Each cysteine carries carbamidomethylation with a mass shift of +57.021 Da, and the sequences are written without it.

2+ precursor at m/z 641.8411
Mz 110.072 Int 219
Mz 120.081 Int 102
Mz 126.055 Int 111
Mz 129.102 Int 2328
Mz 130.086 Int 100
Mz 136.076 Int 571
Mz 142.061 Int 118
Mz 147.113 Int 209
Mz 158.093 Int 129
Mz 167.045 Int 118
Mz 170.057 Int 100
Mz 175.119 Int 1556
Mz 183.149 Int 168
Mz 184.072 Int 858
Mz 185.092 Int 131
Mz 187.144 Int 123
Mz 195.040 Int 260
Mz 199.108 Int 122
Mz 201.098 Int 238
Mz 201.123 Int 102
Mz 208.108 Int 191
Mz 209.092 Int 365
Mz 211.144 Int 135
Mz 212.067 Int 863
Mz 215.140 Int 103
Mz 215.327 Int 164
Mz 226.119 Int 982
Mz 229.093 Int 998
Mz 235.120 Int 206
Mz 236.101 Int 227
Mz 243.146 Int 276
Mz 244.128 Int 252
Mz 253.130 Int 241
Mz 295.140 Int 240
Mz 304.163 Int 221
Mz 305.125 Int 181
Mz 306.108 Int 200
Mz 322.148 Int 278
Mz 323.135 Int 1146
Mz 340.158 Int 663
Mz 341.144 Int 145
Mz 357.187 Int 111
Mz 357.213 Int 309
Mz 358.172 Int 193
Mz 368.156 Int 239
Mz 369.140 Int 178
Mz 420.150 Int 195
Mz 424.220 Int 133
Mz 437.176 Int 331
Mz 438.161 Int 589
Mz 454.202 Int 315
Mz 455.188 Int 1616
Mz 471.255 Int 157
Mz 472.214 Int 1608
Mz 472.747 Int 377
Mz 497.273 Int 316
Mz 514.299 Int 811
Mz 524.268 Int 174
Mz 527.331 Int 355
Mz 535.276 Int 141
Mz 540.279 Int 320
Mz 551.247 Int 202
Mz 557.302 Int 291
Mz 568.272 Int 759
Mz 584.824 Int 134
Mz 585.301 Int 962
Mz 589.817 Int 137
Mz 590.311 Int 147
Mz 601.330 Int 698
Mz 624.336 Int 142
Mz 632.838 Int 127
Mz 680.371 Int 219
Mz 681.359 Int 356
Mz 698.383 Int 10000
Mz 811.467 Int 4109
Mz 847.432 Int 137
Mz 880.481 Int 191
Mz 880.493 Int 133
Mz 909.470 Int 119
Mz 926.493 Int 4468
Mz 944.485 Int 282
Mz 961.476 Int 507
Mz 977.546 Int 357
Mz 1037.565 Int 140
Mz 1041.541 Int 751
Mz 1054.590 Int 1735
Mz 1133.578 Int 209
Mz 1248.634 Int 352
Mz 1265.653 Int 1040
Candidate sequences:
  NNKDLPSPIER [99%]
Mods: none | Formula: C54H91N17O19 | Precursor mass error: -0.1 ppm | Share of listed intensity explained: 66% | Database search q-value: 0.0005 | Measured neutral mass: 1281.668 Da | Order not fixed by the main ion series: P8-I9
Interpreted peaks:
y1-NH3 158.093
y1 175.119
int LP-CO 183.149
int PS 185.092
a2 201.098
int LP 211.144
b2-NH3 212.067
b2 229.093
int NK 243.146
int KD 244.128
y2 304.163
b3-NH3 340.158
b3 357.187
int KDL 357.213
int NKD 358.172
b4-H2O 454.202
b4-NH3 455.188
int NKDL 471.255
b4 472.214
y4-NH3 497.273
y4 514.299
a5 557.302
b5-NH3 568.272
y10^2 584.824
b5 585.301
y5 601.330
precursor-H2O^2 632.838
y6-H2O 680.371
y6-NH3 681.359
y6 698.383
y7 811.467
y8-NH3 909.470
y8 926.493
y9-NH3 1037.565
y9 1054.590

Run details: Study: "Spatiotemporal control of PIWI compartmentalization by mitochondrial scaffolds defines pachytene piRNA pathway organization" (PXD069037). Sample source (organism): Mus musculus. Recorded for this sample: material: testis; genotype: wild type; time: adult; extract: immunoprecipitate. The protease here was trypsin. Analysis was carried out on Q Exactive. The peak lists were processed by MaxQuant, which moves fragments of known charge to their 1+ m/z.